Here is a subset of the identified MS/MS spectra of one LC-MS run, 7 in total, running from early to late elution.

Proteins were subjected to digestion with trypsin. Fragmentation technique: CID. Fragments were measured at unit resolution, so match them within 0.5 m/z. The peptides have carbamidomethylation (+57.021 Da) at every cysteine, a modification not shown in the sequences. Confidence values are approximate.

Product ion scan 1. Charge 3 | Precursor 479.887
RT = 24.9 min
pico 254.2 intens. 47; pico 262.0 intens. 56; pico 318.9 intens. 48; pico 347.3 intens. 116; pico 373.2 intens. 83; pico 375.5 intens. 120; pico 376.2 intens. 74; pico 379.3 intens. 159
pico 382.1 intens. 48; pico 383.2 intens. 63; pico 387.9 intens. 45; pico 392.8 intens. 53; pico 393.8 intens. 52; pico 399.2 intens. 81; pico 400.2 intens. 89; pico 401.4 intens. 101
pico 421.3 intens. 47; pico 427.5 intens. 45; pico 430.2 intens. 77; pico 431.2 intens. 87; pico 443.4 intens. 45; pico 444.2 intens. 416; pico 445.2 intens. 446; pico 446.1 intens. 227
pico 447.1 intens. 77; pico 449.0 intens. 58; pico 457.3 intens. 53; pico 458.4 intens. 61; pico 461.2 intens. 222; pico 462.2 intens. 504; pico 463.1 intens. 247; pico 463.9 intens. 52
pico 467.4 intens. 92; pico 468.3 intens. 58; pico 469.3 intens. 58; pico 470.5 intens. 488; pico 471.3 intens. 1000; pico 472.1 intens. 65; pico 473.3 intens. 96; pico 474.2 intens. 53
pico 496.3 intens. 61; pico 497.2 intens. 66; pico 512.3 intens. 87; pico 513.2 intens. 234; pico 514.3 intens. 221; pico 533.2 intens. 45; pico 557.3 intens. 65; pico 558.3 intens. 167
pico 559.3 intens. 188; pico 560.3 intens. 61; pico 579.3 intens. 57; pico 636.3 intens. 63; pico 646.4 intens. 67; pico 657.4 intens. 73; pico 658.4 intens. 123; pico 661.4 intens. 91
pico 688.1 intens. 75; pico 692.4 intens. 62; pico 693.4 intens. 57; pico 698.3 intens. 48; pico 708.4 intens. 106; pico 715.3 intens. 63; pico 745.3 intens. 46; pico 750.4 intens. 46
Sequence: KEDGEEGGGGFIDK 99%
Modified residues: none | Matched intensity: 10%
Fragment annotation: 559.3 b5, 375.5 y3, 347.3 y7^2+, 373.2 b3 or b7^2+, 636.3 y6, 560.3 b5 13C, 579.3 y5, 750.4 y8, 745.3 b7

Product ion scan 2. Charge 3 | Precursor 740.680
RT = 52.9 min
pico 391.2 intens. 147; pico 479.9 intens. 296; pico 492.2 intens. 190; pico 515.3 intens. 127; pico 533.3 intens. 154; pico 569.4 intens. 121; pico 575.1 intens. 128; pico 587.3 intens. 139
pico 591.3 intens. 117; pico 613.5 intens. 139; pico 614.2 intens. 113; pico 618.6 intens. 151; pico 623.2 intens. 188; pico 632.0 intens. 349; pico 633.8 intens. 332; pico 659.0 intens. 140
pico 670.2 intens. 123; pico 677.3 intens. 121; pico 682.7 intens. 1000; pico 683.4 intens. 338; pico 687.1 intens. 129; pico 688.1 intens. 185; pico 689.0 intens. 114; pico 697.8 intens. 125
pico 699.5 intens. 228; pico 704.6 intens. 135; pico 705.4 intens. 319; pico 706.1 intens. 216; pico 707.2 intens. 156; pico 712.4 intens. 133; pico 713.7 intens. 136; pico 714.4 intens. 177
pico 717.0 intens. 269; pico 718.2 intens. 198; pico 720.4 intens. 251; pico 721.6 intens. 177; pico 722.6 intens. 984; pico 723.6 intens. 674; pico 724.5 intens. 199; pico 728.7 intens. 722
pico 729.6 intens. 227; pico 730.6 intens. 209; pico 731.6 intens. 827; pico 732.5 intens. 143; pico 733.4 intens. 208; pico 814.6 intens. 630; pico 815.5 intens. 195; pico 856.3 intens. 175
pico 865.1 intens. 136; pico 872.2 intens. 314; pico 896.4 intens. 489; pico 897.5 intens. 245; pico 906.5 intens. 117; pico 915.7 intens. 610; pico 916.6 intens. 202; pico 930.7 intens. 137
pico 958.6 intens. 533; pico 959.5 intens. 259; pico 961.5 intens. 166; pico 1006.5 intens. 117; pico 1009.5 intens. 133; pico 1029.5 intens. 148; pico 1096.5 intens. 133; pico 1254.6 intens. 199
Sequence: [Acetyl]-SSSSSDPSLATEAPQAAVTSER 90%
Modified residues: acetylation on the N-terminus | Matched intensity: 32%
Fragment annotation: 722.6 y14^2+, 814.6 y16^2+, 915.7 y18^2+ or b19^2+, 958.6 y9, 632.0 b13^2+, 872.2 y17^2+, 479.9 y9^2+, 959.5 y9 13C, 733.4 y7, 492.2 y4, 961.5 b10, 1029.5 y10, 391.2 y3 or b4, 865.1 b18^2+, 515.3 y10^2+, 906.5 b19-H2O^2+ or y18-H2O^2+, 591.3 y5

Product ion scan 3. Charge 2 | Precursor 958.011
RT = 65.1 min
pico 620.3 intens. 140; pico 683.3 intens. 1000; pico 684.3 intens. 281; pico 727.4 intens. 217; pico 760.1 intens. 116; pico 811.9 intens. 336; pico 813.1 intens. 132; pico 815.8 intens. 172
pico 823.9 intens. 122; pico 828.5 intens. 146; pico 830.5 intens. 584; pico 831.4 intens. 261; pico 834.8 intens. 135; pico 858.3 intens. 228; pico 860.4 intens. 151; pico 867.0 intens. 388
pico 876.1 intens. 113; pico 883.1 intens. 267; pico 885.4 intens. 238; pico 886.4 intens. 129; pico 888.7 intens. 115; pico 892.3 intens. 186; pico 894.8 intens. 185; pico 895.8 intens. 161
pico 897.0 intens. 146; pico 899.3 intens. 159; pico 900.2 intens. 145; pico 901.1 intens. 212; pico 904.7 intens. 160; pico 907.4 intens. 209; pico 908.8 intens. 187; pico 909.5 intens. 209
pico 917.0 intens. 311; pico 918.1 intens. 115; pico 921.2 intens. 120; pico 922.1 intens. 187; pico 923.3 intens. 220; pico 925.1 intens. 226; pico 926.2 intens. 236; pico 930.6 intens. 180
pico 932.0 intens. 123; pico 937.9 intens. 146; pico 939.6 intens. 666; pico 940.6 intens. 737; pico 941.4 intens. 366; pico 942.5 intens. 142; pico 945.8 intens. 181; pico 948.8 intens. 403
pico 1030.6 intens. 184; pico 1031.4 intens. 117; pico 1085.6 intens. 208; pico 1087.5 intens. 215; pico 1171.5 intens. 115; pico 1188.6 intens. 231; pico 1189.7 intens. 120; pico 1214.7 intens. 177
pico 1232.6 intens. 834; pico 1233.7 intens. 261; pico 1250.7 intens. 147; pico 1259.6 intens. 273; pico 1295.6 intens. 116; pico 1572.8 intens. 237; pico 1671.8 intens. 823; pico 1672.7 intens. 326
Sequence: SSLVVAVATEQFPENVPK 90%
Modified residues: none | Matched intensity: 41%
Fragment annotation: 683.3 y6, 1232.6 b12, 1671.8 b16, 830.5 y7, 948.8 p-H2O^2+, 1672.7 b16 13C, 684.3 y6 13C, 1259.6 y11, 831.4 y7 13C, 1233.7 b12 13C, 1572.8 b15, 1188.6 y10, 727.4 b8, 1087.5 y9, 1085.6 b11, 828.5 b9, 1189.7 y10 13C, 1171.5 y10-NH3

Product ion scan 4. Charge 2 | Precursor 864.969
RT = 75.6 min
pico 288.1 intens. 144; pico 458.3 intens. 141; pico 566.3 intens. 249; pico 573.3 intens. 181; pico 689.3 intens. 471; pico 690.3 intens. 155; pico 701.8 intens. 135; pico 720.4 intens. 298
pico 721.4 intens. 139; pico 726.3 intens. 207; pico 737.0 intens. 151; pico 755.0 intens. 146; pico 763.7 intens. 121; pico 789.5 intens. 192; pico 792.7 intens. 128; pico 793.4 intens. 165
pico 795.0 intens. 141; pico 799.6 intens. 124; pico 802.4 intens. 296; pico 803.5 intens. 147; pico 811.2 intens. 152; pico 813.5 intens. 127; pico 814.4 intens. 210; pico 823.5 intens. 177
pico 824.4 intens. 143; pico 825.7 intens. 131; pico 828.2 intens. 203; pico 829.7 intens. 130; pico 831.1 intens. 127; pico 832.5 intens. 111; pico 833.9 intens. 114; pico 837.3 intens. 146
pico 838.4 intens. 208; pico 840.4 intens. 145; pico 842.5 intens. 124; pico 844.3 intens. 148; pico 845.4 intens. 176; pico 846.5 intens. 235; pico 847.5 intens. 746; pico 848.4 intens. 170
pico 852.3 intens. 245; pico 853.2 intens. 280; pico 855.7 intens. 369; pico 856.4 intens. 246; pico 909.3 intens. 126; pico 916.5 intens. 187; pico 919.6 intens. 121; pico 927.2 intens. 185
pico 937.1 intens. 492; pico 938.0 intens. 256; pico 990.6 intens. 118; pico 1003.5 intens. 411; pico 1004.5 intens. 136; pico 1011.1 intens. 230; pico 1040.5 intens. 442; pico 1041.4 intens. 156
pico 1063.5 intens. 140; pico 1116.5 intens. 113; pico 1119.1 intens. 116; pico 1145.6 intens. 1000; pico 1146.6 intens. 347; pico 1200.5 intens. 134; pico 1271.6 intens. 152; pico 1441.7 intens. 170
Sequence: ALVEAELSNICAGILR 99%
Modified residues: only the fixed ones | Matched intensity: 30%
Fragment annotation: 689.3 y6, 1040.5 b10, 1003.5 y9, 855.7 p-H2O^2+, 802.4 y7, 726.3 b7, 916.5 y8, 1441.7 b14, 1041.4 b10 13C, 690.3 y6 13C, 1271.6 b12, 803.5 y7 13C, 288.1 y2, 458.3 y4, 1004.5 y9 13C, 1200.5 b11, 829.7 y15^2+, 813.5 b8, 1116.5 y10

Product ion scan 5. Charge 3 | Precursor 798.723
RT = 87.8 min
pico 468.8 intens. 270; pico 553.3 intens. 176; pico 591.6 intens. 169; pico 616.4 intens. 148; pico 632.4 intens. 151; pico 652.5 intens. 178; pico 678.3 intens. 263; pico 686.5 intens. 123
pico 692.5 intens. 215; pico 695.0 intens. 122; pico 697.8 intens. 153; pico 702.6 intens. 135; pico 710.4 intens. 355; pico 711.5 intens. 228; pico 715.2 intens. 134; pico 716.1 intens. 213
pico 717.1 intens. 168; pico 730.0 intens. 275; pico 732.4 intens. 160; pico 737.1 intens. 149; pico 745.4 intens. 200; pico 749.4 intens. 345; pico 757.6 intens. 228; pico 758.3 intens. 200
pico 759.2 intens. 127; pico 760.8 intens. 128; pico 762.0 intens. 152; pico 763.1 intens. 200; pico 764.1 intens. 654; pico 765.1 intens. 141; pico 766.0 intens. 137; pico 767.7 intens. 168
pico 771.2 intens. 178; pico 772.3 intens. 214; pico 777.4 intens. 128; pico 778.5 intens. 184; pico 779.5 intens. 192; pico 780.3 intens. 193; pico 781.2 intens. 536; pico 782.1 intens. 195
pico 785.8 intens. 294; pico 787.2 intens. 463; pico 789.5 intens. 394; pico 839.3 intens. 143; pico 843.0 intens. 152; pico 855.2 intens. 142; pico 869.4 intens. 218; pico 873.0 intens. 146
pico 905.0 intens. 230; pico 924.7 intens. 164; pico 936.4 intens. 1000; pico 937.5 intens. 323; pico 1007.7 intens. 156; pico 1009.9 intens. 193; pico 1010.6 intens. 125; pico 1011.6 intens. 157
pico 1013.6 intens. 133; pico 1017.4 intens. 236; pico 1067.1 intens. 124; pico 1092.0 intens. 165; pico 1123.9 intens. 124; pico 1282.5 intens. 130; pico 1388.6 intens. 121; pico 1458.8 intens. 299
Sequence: IVGVDLISDVTCDAPYEWVDK 90%
Modified residues: only the fixed ones | Matched intensity: 32%
Fragment annotation: 936.4 y7, 710.4 b7, 937.5 y7 13C, 1458.8 b14, 730.0 b14^2+, 468.8 y7^2+, 1017.4 b18^2+, 692.5 y11^2+ or b7-H2O, 779.5 b8-H2O, 778.5 b15^2+, 924.7 b17^2+, 1011.6 b10, 1007.7 y8, 843.0 y14^2+, 839.3 y6, 1013.6 y17^2+, 1282.5 y10, 1067.1 b19^2+

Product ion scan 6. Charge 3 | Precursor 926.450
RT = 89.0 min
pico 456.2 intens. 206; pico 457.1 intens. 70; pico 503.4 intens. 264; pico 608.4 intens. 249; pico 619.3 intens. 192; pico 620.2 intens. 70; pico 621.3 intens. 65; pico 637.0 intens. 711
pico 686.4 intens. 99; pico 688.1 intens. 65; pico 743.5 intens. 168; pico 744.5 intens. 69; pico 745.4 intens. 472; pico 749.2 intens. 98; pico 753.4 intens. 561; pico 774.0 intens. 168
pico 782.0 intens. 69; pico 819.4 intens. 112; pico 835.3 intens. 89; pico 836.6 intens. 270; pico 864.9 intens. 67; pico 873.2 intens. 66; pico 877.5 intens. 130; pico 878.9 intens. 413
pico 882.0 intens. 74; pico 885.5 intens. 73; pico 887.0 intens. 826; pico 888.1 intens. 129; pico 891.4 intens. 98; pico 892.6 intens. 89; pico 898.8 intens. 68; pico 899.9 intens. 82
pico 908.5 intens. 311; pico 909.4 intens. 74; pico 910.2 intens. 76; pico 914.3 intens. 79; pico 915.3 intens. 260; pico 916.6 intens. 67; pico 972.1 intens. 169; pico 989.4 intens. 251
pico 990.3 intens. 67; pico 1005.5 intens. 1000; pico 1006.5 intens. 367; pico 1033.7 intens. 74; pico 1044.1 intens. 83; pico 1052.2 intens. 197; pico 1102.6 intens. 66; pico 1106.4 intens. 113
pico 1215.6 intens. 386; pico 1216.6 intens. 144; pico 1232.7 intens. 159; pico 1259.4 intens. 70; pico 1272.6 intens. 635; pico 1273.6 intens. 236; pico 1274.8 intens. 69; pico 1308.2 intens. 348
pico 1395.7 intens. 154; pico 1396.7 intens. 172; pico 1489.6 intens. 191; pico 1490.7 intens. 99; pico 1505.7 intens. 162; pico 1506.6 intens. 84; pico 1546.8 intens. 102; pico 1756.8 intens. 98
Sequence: M[Oxidation]ALDDLCGLTGENVGPLPGYLEEAVK 90%
Modified residues: oxidation on M1 | Matched intensity: 58%
Fragment annotation: 1005.5 y9, 887.0 b17^2+ or y17^2+, 637.0 y12^2+, 1272.6 y12, 753.4 b14^2+, 1215.6 y11, 1006.5 y9 13C, 908.5 y8, 836.6 y16^2+, 503.4 y9^2+ or b9^2+, 608.4 y11^2+, 1273.6 y12 13C, 1052.2 y20^2+, 972.1 y19^2+, 743.5 y14^2+, 1505.7 b14, 1216.6 y11 13C, 1106.4 b10, 686.4 y13^2+, 891.4 y8-NH3, 835.3 b7, 1506.6 b14 13C, 909.4 y8 13C, 782.0 b15^2+

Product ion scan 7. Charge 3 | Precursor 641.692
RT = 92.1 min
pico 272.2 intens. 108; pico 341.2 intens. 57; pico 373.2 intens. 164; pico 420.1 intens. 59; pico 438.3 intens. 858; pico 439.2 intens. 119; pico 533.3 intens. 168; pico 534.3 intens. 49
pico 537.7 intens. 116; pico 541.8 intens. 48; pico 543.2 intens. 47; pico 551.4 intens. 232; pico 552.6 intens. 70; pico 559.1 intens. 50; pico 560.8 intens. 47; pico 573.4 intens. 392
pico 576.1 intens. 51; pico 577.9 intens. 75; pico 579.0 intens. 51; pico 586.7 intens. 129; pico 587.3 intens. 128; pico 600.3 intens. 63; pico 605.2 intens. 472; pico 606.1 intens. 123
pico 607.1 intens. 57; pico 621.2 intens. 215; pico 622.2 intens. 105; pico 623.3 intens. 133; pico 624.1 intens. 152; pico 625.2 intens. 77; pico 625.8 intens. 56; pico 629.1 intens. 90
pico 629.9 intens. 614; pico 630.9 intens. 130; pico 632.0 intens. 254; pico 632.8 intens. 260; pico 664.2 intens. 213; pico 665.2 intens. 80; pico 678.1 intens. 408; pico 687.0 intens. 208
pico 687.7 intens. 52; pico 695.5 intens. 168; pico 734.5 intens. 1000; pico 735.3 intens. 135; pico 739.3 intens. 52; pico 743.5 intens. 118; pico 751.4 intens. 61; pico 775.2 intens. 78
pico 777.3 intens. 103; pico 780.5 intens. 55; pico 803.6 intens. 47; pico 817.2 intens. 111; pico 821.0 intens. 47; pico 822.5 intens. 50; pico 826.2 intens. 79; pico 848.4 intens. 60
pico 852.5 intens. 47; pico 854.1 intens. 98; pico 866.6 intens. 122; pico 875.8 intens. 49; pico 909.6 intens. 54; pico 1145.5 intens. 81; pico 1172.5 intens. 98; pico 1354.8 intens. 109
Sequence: LGGTASLADLMAALSLPPPK 90%
Modified residues: none | Matched intensity: 40%
Fragment annotation: 734.5 b16-H2O^2+ or y7-NH3, 438.3 y4, 678.1 b15-H2O^2+, 551.4 y5, 687.0 b15^2+, 533.3 y5-H2O, 586.7 b13^2+, 439.2 y4 13C, 743.5 b16^2+, 1354.8 b15-H2O, 1172.5 b13, 577.9 b13-H2O^2+, 600.3 b7, 751.4 y7, 848.4 y17^2+, 341.2 y3, 822.5 y8